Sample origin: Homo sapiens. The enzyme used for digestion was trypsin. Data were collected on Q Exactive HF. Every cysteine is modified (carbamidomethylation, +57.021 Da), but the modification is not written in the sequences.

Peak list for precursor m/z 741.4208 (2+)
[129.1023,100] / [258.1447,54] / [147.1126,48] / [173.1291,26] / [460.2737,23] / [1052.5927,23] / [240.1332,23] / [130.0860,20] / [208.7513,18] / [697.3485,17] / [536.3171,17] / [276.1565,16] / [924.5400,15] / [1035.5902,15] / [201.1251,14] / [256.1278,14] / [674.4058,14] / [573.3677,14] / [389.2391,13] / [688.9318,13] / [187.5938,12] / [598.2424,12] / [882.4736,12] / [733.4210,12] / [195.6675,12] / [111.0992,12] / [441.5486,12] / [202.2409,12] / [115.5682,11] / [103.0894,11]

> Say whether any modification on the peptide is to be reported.
No, nothing to report.

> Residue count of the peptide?
It contains 13 residues.

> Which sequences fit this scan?
- ATEKQHITLALEK (confidence 0.99)

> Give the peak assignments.
129.10 [y1-H2O], 130.09 [y1-NH3], 147.11 [y1], 258.14 [y2-H2O], 276.16 [y2], 389.24 [y3], 460.27 [y4], 573.37 [y5], 674.41 [y6], 924.54 [y8], 1035.59 [y9-NH3], 1052.59 [y9]

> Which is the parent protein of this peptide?
MICOS complex subunit MIC60 (IMMT, Q16891), residues 424 to 436.